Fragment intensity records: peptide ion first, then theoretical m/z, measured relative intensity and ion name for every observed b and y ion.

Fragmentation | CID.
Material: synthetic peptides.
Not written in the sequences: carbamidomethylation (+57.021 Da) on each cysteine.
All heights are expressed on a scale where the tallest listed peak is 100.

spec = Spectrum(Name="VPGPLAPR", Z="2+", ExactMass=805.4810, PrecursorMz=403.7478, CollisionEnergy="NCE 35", peaks=[
    (175.119, 0.3, "y1"),
    (197.128, 4.3, "b2"),
    (228.650, 0.2, "y4^2+"),
    (254.150, 1.7, "b3"),
    (272.172, 2.7, "y2"),
    (277.176, 7.1, "y5^2+"),
    (305.687, 9.4, "y6^2+"),
    (343.209, 4.4, "y3"),
    (351.203, 0.1, "b4"),
    (354.214, 100.0, "y7^2+"),
    (456.293, 3.9, "y4"),
    (464.287, 0.5, "b5"),
    (535.324, 0.9, "b6"),
    (553.346, 5.1, "y5"),
    (610.367, 21.0, "y6"),
    (632.377, 0.1, "b7"),
    (707.420, 3.3, "y7")
])

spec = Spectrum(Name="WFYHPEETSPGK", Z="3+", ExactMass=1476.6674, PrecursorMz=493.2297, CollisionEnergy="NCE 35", peaks=[
    (147.113, 0.5, "y1"),
    (151.097, 0.1, "y3^2+"),
    (204.134, 0.5, "y2"),
    (245.137, 1.8, "y5^2+"),
    (301.187, 12.7, "y3"),
    (334.155, 9.6, "b2"),
    (374.180, 0.3, "y7^2+"),
    (388.219, 3.4, "y4"),
    (422.706, 100.0, "y8^2+"),
    (489.267, 2.3, "y5"),
    (491.235, 1.9, "y9^2+"),
    (495.211, 0.1, "b7^2+"),
    (497.218, 0.1, "b3"),
    (545.735, 1.9, "b8^2+"),
    (572.767, 94.5, "y10^2+"),
    (589.251, 8.4, "b9^2+"),
    (618.309, 11.7, "y6"),
    (634.277, 8.4, "b4"),
    (637.777, 1.2, "b10^2+"),
    (646.301, 70.6, "y11^2+"),
    (666.288, 21.0, "b11^2+"),
    (731.330, 0.1, "b5"),
    (747.352, 0.8, "y7"),
    (844.405, 11.5, "y8"),
    (860.373, 0.4, "b6"),
    (981.464, 0.3, "y9"),
    (989.415, 0.1, "b7"),
    (1090.463, 0.3, "b8"),
    (1144.527, 0.2, "y10"),
    (1177.495, 0.1, "b9")
])

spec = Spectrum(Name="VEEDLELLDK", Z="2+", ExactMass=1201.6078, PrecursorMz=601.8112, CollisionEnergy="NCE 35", peaks=[
    (229.118, 27.9, "b2"),
    (262.140, 10.1, "y2"),
    (309.179, 0.2, "y5^2+"),
    (358.161, 11.1, "b3"),
    (375.224, 15.6, "y3"),
    (423.234, 0.9, "y7^2+"),
    (473.188, 13.7, "b4"),
    (488.308, 25.4, "y4"),
    (552.277, 9.8, "y9^2+"),
    (586.272, 16.3, "b5"),
    (617.350, 13.0, "y5"),
    (715.314, 7.7, "b6"),
    (730.435, 9.7, "y6"),
    (828.399, 8.5, "b7"),
    (845.461, 26.2, "y7"),
    (941.483, 10.8, "b8"),
    (974.504, 100.0, "y8"),
    (1056.510, 3.7, "b9"),
    (1103.547, 7.5, "y9")
])

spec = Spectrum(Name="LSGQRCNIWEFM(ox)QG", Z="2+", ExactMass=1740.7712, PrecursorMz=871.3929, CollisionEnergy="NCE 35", peaks=[
    (258.145, 0.1, "b3"),
    (351.133, 14.3, "y3"),
    (386.203, 1.0, "b4"),
    (465.235, 0.3, "b8^2+"),
    (498.202, 25.0, "y4"),
    (542.305, 6.1, "b5"),
    (558.274, 0.4, "b9^2+"),
    (622.796, 1.9, "b10^2+"),
    (627.244, 14.1, "y5"),
    (678.795, 0.4, "y10^2+"),
    (696.330, 6.9, "b11^2+"),
    (702.335, 4.5, "b6"),
    (769.848, 31.3, "b12^2+"),
    (771.335, 13.5, "y12^2+"),
    (813.324, 68.9, "y6"),
    (816.378, 16.5, "b7"),
    (833.877, 61.1, "b13^2+"),
    (926.408, 5.8, "y7"),
    (929.462, 100.0, "b8"),
    (1040.451, 2.5, "y8"),
    (1115.542, 72.2, "b9"),
    (1200.481, 5.4, "y9"),
    (1244.584, 72.1, "b10"),
    (1356.582, 3.4, "y10"),
    (1391.652, 32.1, "b11"),
    (1484.641, 0.1, "y11"),
    (1538.688, 15.1, "b12"),
    (1541.662, 0.5, "y12")
])

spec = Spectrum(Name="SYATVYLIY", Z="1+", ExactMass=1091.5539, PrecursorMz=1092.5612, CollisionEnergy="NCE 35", peaks=[
    (322.140, 0.1, "b3"),
    (408.249, 0.1, "y3"),
    (423.187, 0.9, "b4"),
    (522.256, 3.8, "b5"),
    (571.313, 5.4, "y4"),
    (670.381, 1.5, "y5"),
    (685.319, 8.3, "b6"),
    (771.429, 1.4, "y6"),
    (798.403, 39.5, "b7"),
    (842.466, 1.1, "y7"),
    (911.487, 100.0, "b8"),
    (1005.529, 0.1, "y8")
])

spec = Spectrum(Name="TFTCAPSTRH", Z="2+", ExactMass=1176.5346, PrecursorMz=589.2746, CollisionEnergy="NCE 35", peaks=[
    (249.123, 12.8, "b2"),
    (299.159, 1.3, "y5^2+"),
    (312.178, 4.9, "y2"),
    (334.677, 0.7, "y6^2+"),
    (350.171, 6.3, "b3"),
    (413.226, 3.9, "y3"),
    (414.693, 7.5, "y7^2+"),
    (465.217, 98.7, "y8^2+"),
    (500.258, 7.2, "y4"),
    (510.202, 4.6, "b4"),
    (511.740, 3.5, "b9^2+"),
    (538.751, 11.7, "y9^2+"),
    (581.239, 56.5, "b5"),
    (597.310, 100.0, "y5"),
    (668.347, 41.9, "y6"),
    (678.292, 1.3, "b6"),
    (765.324, 0.5, "b7"),
    (828.378, 26.7, "y7"),
    (866.371, 1.1, "b8"),
    (929.426, 34.9, "y8"),
    (1022.472, 21.9, "b9"),
    (1076.494, 0.3, "y9")
])

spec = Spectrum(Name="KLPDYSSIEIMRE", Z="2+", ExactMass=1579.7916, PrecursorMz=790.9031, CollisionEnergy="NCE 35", peaks=[
    (242.186, 6.3, "b2"),
    (304.162, 3.0, "y2"),
    (339.239, 3.6, "b3"),
    (396.200, 0.5, "b7^2+"),
    (435.202, 8.1, "y3"),
    (439.226, 0.2, "y7^2+"),
    (454.266, 10.6, "b4"),
    (482.742, 0.5, "y8^2+"),
    (517.264, 0.7, "b9^2+"),
    (548.286, 16.1, "y4"),
    (564.274, 1.6, "y9^2+"),
    (573.806, 2.0, "b10^2+"),
    (617.329, 8.2, "b5"),
    (639.326, 2.9, "b11^2+"),
    (670.314, 83.6, "y11^2+"),
    (677.329, 17.9, "y5"),
    (704.361, 8.5, "b6"),
    (717.376, 100.0, "b12^2+"),
    (726.856, 44.4, "y12^2+"),
    (877.445, 14.2, "y7"),
    (904.477, 4.6, "b8"),
    (964.477, 23.7, "y8"),
    (1033.520, 6.1, "b9"),
    (1127.540, 33.5, "y9"),
    (1146.604, 3.0, "b10"),
    (1242.567, 7.1, "y10"),
    (1277.645, 1.3, "b11"),
    (1339.620, 96.4, "y11"),
    (1433.746, 1.6, "b12"),
    (1452.704, 13.5, "y12")
])

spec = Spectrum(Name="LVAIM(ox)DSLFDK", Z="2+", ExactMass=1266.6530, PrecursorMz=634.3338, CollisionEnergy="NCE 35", peaks=[
    (213.160, 17.9, "b2"),
    (262.140, 6.1, "y2"),
    (284.197, 13.7, "b3"),
    (305.166, 0.1, "y5^2+"),
    (362.679, 0.1, "y6^2+"),
    (397.281, 5.5, "b4"),
    (409.208, 10.7, "y3"),
    (436.197, 3.9, "y7^2+"),
    (492.739, 5.6, "y8^2+"),
    (522.292, 3.8, "y4"),
    (528.258, 53.9, "y9^2+"),
    (544.316, 4.3, "b5"),
    (577.792, 9.8, "y10^2+"),
    (609.324, 8.1, "y5"),
    (659.343, 3.6, "b6"),
    (724.351, 15.1, "y6"),
    (746.375, 2.1, "b7"),
    (859.459, 5.2, "b8"),
    (871.387, 48.5, "y7"),
    (984.471, 24.0, "y8"),
    (1006.528, 6.0, "b9"),
    (1055.508, 100.0, "y9"),
    (1121.555, 4.6, "b10"),
    (1154.576, 1.6, "y10")
])

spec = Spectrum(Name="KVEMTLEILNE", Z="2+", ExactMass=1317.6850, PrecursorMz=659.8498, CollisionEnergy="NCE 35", peaks=[
    (228.171, 5.1, "b2"),
    (262.103, 3.8, "y2"),
    (295.154, 3.0, "b5^2+"),
    (357.213, 2.0, "b3"),
    (375.187, 4.6, "y3"),
    (416.218, 1.7, "b7^2+"),
    (488.254, 13.2, "b4"),
    (488.271, 13.2, "y4"),
    (529.302, 27.5, "b9^2+"),
    (586.323, 100.0, "b10^2+"),
    (589.301, 7.7, "b5"),
    (617.314, 14.0, "y5"),
    (702.385, 3.3, "b6"),
    (730.398, 2.8, "y6"),
    (831.428, 22.7, "b7"),
    (831.446, 22.7, "y7"),
    (944.512, 10.3, "b8"),
    (962.486, 3.2, "y8"),
    (1057.596, 7.7, "b9"),
    (1091.529, 2.3, "y9"),
    (1171.639, 12.6, "b10"),
    (1190.597, 7.1, "y10")
])

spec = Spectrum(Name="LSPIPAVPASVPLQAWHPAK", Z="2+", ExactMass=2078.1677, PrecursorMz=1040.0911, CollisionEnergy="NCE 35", peaks=[
    (298.176, 0.3, "b3"),
    (315.203, 1.0, "y3"),
    (411.260, 2.1, "b4"),
    (452.262, 0.9, "y4"),
    (508.313, 0.3, "b5"),
    (573.825, 0.2, "y10^2+"),
    (579.350, 0.9, "b6"),
    (617.341, 0.4, "y11^2+"),
    (638.341, 1.1, "y5"),
    (678.419, 20.7, "b7"),
    (701.385, 12.1, "y13^2+"),
    (709.378, 1.5, "y6"),
    (750.920, 1.7, "y14^2+"),
    (775.471, 0.3, "b8"),
    (786.438, 0.6, "y15^2+"),
    (834.965, 50.6, "y16^2+"),
    (837.437, 1.0, "y7"),
    (846.508, 1.4, "b9"),
    (882.993, 0.7, "b17^2+"),
    (891.507, 0.9, "y17^2+"),
    (931.520, 0.6, "b18^2+"),
    (933.540, 1.7, "b10"),
    (940.033, 20.2, "y18^2+"),
    (950.521, 1.1, "y8"),
    (967.038, 1.1, "b19^2+"),
    (983.549, 1.9, "y19^2+"),
    (1032.609, 0.2, "b11"),
    (1047.573, 13.2, "y9"),
    (1129.662, 0.2, "b12"),
    (1146.642, 2.6, "y10"),
    (1233.674, 2.3, "y11"),
    (1242.746, 0.3, "b13"),
    (1304.711, 1.4, "y12"),
    (1370.804, 0.6, "b14"),
    (1401.764, 100.0, "y13"),
    (1441.841, 0.4, "b15"),
    (1500.832, 3.8, "y14"),
    (1571.869, 1.0, "y15"),
    (1627.921, 1.1, "b16"),
    (1668.922, 16.8, "y16"),
    (1764.979, 1.8, "b17"),
    (1782.006, 0.3, "y17"),
    (1862.032, 0.1, "b18"),
    (1879.059, 0.1, "y18"),
    (1933.069, 0.1, "b19")
])